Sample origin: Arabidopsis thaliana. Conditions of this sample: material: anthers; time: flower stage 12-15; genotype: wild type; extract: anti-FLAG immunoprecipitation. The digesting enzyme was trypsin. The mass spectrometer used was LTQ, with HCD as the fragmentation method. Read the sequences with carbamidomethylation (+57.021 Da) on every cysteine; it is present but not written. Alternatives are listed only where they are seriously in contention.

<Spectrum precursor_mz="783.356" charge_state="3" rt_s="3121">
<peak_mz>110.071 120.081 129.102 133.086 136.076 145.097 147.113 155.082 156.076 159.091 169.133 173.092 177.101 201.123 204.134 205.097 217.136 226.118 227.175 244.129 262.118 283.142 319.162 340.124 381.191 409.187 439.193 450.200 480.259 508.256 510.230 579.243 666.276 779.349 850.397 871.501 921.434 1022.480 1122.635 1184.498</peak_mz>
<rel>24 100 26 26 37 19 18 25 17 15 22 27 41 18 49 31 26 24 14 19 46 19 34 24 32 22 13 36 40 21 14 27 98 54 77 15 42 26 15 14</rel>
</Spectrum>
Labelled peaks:
ion	m/z
immonium F	120.081
y(1)-H2O	129.102
AT-CO internal	145.097
y(1)	147.113
AT-H2O internal	155.082
AT internal	173.092
a(2)	177.101
IS internal	201.123
y(2)	204.134
b(2)	205.097
AAT-H2O internal	226.118
AAT internal	244.129
b(3)	262.118
y(3)	319.162
a(4)	381.191
b(4)	409.187
y(4)	450.200
a(5)	480.259
b(5)	508.256
y(5)	579.243
y(6)	666.276
y(8)	850.397
y(9)	921.434
y(10)	1022.480
b(11)	1184.498
Peptide call: GFGFVNFNDEGAATAAISEMDGK
How sure: 99%
Share of listed intensity explained: 73%; Neutral mass: 2347.046 Da; Order not shown by the fragments: G1-F2, N6-G11, A16-I17